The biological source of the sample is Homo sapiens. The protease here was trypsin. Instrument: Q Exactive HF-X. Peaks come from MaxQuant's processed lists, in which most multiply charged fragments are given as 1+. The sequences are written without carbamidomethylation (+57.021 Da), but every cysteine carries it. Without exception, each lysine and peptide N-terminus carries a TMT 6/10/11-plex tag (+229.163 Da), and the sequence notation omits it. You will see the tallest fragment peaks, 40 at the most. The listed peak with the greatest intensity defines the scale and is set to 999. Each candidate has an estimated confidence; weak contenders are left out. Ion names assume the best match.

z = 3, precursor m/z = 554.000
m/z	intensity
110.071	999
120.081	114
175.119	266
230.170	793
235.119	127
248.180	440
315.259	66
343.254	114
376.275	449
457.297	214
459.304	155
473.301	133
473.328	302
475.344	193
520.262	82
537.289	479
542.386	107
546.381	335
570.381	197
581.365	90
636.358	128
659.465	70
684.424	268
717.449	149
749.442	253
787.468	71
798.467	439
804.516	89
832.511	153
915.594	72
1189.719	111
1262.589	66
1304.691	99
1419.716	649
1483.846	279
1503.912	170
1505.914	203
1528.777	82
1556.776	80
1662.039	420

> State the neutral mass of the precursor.
(m/z − 1.00728) × 3 = 1658.978 Da.

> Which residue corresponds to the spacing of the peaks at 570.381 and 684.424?
Gap of 114.043 observed, consistent with residue mass 114.043 for asparagine (N).

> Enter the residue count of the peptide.
It contains 13 residues.

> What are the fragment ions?
175.119: y1 +R; 537.289: y4 +PHQ; 636.358: y5 +V; 749.442: y6 +L; 343.254: b1 +L; 457.297: b3 +GG; 570.381: b4 +I; 684.424: b5 +N; 798.467: b6 +N; 520.262: y4-NH3; 315.259: a1; 542.386: a4; 110.071: immonium H; 230.170: intact tag

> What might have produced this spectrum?
LGGINNILVPHQR
Confidence: 99%

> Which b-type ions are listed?
b1, b3, b4, b5 and b6.

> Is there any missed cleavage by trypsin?
Missed sites: 0.

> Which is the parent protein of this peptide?
Protein argonaute-3 (AGO3, Q9H9G7), residues 572 to 584 (other genes whose proteins hold it: 1).